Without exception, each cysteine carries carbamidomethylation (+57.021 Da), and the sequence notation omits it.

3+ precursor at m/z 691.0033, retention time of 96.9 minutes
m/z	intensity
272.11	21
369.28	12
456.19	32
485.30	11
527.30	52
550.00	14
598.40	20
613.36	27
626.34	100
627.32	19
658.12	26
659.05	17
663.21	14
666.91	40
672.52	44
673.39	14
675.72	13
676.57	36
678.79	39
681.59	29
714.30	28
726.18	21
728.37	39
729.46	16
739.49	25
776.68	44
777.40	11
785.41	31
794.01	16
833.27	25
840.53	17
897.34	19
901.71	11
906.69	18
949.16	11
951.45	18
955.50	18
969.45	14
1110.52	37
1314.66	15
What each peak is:
y_3 +GHR 369.28
y_4 +S 456.19
y_5 +A 527.30
y_6 +V 626.34
y_7 +I 739.49
y_8 +T 840.53
y_9 +D 955.50
y_13++ 672.52
y_16++ +GAD 794.01
b_4 485.30
b_6 +GA 613.36
b_7 +D 728.37
b_8 +G 785.41
b_10 +PS 969.45
b_13++ +FDT 666.91
b_19++ 949.16
b_10-H2O 951.45
b_11-H2O++ 550.00
b_13-H2O++ 658.12
b_14-H2O++ 714.30
y_6 isotope 627.32
b_7 isotope 729.46
Peptide: M[+15.9949]LE[-18.0106]LGADGPSFDTIVASGHR, 0.85
Chemical formula: C89H139N25O30S
Matched intensity: 60%
Cleavages seen: 13 of 19
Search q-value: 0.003
Source protein: Proline dipeptidase (NWMN_1434, A0A0H3KCW8)
Residues: 170-189
Neutral mass: 2069.988 Da
Order not shown by the fragments: M1-L4, G5-A6, P9-S10, G18-H19

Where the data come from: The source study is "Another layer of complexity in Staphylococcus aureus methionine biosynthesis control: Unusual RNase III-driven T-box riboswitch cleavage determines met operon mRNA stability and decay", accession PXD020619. Organism: Staphylococcus aureus subsp. aureus str. Newman. Sample details: strain: Newman; material: cells; medium: chemically defined medium without methionine; treatment: methionine addition after methionine deprivation; dose: 10 mM methionine; time: 60 min after methionine addition; method: Orbitrap Elite, label-free. Protease used: trypsin. Fragmentation by CID. Expect fragment mass errors of up to 0.5 m/z.